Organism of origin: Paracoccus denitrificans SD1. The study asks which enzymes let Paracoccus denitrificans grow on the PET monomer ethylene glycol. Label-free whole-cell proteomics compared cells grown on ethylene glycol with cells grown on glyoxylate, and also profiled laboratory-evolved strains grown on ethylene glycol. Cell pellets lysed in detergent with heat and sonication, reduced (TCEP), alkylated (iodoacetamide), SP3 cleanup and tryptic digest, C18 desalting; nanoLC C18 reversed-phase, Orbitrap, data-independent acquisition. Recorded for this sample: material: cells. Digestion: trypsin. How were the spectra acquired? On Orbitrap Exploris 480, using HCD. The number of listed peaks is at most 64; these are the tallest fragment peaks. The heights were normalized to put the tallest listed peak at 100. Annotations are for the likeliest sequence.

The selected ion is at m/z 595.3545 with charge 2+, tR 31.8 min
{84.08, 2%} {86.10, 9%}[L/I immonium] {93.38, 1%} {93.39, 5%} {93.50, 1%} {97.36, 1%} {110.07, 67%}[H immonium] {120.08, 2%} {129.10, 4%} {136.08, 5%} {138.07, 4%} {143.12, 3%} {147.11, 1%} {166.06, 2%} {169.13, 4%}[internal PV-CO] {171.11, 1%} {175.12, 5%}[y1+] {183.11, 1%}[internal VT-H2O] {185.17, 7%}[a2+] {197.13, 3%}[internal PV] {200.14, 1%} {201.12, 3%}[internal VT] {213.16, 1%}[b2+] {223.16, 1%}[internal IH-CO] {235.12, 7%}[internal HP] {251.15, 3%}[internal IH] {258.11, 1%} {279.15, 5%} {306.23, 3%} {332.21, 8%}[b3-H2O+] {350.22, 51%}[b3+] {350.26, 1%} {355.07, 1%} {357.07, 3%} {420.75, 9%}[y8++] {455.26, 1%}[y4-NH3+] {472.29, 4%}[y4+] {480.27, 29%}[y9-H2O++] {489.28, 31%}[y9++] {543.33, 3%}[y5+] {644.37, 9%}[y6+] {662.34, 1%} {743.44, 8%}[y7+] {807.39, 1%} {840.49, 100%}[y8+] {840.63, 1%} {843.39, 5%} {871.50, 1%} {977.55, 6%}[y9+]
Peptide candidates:
- VIHPVTAPLSR, probability 99%
Modifications: none | Elemental formula: C54H92N16O14 | Matched intensity: 86% | Cleavages seen: 7 of 10 | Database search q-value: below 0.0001 | Taxon: Paracoccus denitrificans | Observed mass: 1188.694 Da | Order not shown by the fragments: V1-I2, P8-S10